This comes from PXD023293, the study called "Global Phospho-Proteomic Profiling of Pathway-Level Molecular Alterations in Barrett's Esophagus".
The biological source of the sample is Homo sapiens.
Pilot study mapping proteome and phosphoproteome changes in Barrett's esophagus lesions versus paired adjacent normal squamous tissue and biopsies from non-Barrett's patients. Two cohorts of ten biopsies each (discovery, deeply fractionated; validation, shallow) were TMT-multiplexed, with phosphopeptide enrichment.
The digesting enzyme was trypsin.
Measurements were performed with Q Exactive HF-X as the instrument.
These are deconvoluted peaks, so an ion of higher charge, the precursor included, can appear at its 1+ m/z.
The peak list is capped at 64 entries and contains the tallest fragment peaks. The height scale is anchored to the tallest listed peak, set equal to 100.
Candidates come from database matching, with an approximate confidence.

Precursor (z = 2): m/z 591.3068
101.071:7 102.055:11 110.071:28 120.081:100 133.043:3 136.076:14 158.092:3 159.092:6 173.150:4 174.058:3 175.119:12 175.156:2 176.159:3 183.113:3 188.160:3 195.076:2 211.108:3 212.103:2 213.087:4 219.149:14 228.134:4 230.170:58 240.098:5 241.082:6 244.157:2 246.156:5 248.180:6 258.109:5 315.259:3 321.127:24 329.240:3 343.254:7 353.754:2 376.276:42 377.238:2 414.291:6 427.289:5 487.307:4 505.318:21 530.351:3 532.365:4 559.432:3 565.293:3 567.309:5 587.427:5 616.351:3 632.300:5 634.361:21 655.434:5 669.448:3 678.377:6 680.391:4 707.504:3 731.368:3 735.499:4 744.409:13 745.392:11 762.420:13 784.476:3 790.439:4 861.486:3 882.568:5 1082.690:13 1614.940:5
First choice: [+42.0106]-MFVQEEK[+229.1629]
How sure: high, 99%
Other candidates: none
Formula: C50[13C]4H85N10[15N]O16S
Calculated monoisotopic mass: 1180.6001 Da
Precursor error: -0.9 ppm
Matched intensity: 60%
Cleavages seen: 6 of 6
Taxon: Homo sapiens
Residues whose order the peaks leave open: none
Peak identities: 376.276 [y1], 505.318 [y2], 634.361 [y3], 762.420 [y4], 861.486 [y5], 174.058 [b1], 321.127 [b2], 487.307 [y2-18], 616.351 [y3-18], 744.409 [y4-18], 745.392 [y4-17], 228.134 [internal-VQ], 240.098 [internal-QE-18], 258.109 [internal-QE], 101.071 [Imm-Q], 102.055 [Imm-E], 120.081 [Imm-F], 230.170 [whole tag]